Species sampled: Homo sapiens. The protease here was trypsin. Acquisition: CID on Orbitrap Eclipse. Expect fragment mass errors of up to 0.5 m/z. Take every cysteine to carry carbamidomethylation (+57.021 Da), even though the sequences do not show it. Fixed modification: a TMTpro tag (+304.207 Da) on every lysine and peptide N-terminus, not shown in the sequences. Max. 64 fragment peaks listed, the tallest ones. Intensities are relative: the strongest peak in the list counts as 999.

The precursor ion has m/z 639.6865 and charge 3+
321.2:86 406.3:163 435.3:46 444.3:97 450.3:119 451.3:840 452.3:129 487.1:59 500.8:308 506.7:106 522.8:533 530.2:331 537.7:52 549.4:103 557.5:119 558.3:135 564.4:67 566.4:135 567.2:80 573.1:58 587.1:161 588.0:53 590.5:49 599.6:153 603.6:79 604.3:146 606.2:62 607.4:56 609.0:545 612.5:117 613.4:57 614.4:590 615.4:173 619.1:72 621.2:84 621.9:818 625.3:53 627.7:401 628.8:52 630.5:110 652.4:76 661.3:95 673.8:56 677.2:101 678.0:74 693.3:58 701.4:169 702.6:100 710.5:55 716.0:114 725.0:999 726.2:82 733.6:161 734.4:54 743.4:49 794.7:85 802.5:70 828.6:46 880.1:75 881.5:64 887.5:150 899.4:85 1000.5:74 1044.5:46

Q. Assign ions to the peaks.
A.
451.3 → y1
614.4 → y2
701.4 → y3
802.5 → y4
406.3 → b1
604.3 → b3
661.3 → b4
887.5 → b6
444.3 → b6++
1000.5 → b7
500.8 → b7++
558.3 → b8++
609.0 → b9++
652.4 → b10++
899.4 → y5-H2O
435.3 → b6-H2O++
549.4 → b8-H2O++
725.0 → b11-H2O++
452.3 → y1 iso1
615.4 → y2 iso1

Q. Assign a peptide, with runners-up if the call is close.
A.
* TPTGPELDTSYK | very strong, 99%

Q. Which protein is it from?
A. Nesprin-1 (SYNE1, Q8NF91), residues 8360 to 8371.

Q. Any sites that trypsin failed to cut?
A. Missed sites: 0.

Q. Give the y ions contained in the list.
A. y1, y2, y3 and y4.